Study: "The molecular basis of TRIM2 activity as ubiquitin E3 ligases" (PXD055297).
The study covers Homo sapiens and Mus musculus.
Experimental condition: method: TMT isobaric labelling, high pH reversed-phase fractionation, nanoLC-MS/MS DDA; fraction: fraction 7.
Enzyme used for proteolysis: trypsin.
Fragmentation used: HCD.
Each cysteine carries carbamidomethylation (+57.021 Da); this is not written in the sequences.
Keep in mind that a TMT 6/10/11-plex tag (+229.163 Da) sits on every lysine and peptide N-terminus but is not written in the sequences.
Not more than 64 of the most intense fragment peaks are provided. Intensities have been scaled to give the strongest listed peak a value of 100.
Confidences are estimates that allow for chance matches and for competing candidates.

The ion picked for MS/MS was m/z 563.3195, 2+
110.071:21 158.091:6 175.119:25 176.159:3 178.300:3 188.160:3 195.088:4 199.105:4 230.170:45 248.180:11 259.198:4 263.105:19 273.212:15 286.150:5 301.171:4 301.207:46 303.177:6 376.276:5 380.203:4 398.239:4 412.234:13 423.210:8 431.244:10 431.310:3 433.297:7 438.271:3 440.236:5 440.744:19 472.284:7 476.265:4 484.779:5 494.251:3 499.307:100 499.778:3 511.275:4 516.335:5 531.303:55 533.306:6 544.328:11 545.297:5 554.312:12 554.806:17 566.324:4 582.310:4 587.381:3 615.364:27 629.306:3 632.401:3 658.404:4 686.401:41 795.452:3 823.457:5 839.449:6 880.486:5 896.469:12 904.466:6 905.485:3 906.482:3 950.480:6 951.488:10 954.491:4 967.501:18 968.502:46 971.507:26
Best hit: GGSLAAHGAR - confident
Modifications: only the fixed ones
Elemental formula: C44[13C]4H81N16[15N]O14
Mass error: -0.8 ppm
Share of listed intensity explained: 40%
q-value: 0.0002
Protein match: Lysine-specific demethylase PHF2 (Phf2, Q9WTU0)
Location: 818-827
Species: Mus musculus
Measured neutral mass: 1124.624 Da
Order taken from the database: G2-S3
Marked peaks: y1 (175.119), y3 (303.177), y4 (440.236), y5 (511.275), y6 (582.310), y9 (839.449), b3 (431.244), b4 (544.328), b5 (615.364), b6 (686.401), b7 (823.457), b7 2+ (412.234), b8 (880.486), b8 2+ (440.744), b9 2+ (476.265), y1-NH3 (158.091), y3-NH3 (286.150), y4-NH3 (423.210), y5-NH3 (494.251), a1 (259.198), a4 (516.335), a6 (658.404), p-H2O 2+ (554.312), p-NH3 2+ (554.806), imm(H) (110.071), tag ion (230.170)